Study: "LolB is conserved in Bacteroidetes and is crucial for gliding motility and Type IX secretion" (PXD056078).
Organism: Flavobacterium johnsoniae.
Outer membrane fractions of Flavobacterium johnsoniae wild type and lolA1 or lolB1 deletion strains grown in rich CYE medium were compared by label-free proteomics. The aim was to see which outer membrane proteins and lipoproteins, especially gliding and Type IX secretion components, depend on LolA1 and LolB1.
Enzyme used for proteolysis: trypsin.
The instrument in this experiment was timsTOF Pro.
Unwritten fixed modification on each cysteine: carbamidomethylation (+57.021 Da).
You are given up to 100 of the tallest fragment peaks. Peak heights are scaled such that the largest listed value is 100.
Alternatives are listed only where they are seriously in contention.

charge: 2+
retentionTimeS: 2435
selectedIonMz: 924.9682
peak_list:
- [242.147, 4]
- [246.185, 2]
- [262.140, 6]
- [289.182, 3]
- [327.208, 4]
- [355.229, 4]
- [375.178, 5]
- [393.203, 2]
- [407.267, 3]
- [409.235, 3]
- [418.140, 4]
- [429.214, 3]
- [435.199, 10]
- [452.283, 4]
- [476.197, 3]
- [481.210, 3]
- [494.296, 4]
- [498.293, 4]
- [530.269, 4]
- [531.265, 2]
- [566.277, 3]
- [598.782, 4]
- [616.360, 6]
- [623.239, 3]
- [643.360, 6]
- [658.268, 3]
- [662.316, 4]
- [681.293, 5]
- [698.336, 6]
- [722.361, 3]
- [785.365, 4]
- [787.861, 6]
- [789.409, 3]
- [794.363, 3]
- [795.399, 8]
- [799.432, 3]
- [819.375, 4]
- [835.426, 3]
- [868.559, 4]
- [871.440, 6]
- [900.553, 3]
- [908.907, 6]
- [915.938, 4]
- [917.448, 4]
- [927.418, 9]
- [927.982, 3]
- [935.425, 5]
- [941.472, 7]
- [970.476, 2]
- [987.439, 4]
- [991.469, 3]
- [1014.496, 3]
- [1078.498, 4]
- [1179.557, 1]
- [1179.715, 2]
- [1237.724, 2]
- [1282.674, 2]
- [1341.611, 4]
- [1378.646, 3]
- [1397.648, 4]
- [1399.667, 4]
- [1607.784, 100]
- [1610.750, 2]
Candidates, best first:
1. LQPLSMTENVNNFDVK: 35%
Peaks accounted for:
mz,ion
242.15,b2
246.19,y2
429.21,internal-PLSM
452.28,b4
795.40,y14-H2O^2
835.43,y7
915.94,prec-H2O^2
1014.50,b9
1078.50,y9
1179.56,y10
1397.65,y12
1607.78,y14